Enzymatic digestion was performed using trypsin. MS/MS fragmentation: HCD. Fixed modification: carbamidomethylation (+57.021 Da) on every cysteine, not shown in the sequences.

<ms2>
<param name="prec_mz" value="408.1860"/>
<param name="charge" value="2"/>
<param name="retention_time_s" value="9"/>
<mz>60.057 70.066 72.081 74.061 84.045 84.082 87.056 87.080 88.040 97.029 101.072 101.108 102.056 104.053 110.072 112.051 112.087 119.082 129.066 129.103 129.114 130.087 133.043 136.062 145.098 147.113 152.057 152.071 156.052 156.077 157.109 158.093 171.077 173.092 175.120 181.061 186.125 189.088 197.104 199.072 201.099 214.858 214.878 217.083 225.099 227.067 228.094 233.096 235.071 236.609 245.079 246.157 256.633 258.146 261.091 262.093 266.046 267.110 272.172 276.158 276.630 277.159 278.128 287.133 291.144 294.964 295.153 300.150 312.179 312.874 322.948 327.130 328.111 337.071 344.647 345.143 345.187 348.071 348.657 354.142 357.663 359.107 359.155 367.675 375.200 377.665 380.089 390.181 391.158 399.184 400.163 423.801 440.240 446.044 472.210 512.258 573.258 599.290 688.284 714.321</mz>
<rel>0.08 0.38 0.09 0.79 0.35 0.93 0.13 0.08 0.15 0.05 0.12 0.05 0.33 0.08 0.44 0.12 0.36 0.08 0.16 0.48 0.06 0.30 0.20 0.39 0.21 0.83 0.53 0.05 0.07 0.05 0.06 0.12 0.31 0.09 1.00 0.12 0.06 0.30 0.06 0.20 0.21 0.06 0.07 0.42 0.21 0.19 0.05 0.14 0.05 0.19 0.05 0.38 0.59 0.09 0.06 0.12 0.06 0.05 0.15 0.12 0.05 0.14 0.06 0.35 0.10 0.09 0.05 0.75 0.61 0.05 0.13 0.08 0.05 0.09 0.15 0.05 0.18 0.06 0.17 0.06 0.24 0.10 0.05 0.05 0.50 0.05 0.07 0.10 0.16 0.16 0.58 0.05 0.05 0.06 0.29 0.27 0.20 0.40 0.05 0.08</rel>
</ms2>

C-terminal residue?
Arginine (R).

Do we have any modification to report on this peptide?
No modifications to list.

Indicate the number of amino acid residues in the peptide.
7 residues in total.

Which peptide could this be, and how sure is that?
TDSHEAR - 99%

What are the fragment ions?
y1 at 175.120, y2 at 246.157, y3 at 375.200, y4 at 512.258, y4^2 at 256.633, y5 at 599.290, y5^2 at 300.150, y6 at 714.321, y6^2 at 357.663, b2 at 217.083, y1-H2O at 157.109, y1-NH3 at 158.093, y5-H2O^2 at 291.144, y6-H2O^2 at 348.657, b2-H2O at 199.072, a1 at 74.061, a2 at 189.088, p-H2O^2 at 399.184, int(SHE) at 354.142, immonium E-H2O at 84.045, immonium D at 88.040, immonium E at 102.056, immonium H at 110.072, immonium R-NH3 at 112.087, immonium R at 129.114

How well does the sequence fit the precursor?
Theoretical m/z 408.1857; mass error +0.6 ppm.

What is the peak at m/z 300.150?
m/z: 300.150 | Ion: y5^2 | Description: the last 5 residues (SHEAR), charge 2+